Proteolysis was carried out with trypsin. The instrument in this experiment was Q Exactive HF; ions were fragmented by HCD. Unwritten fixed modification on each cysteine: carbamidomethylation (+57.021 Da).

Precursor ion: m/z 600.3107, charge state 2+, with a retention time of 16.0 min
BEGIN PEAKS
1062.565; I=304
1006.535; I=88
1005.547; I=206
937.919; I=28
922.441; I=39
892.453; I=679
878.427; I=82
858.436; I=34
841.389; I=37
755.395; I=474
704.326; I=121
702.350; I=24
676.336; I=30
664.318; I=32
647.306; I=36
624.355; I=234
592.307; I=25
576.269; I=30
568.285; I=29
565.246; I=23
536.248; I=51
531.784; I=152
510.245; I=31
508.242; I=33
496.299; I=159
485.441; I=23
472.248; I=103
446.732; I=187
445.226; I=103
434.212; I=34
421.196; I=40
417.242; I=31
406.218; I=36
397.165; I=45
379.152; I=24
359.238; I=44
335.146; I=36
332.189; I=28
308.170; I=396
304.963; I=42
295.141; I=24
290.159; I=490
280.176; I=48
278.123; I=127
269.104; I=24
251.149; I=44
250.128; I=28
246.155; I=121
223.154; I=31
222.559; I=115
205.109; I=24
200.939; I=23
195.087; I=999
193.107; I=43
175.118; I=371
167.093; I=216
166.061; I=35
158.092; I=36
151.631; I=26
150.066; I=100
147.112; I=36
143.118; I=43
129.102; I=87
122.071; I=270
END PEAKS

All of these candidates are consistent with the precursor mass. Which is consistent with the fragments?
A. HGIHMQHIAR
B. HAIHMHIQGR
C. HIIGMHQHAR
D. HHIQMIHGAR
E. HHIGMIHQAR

Selected: A, HGIHMQHIAR. Tally of matched b and y ions: 18 for A, 4 for B, 5 for C, 5 for D and 8 for E.

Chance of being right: 0.99
Fragment matches: 158.092: y1-NH3+; 167.093: a2+; 175.118: y1+; 195.087: b2+; 223.154: internal IH-CO; 246.155: y2+; 251.149: internal IH; 269.104: internal HM; 280.176: a3+; 290.159: b3-H2O+; 308.170: b3+; 359.238: y3+; 397.165: internal HMQ; 421.196: b7++; 445.226: b4+; 446.732: y7++; 496.299: y4+; 510.245: internal IHMQ; 531.784: y9++; 576.269: b5+; 624.355: y5+; 676.336: a6+; 704.326: b6+; 755.395: y6+; 841.389: b7+; 892.453: y7+; 1005.547: y8+; 1062.565: y9+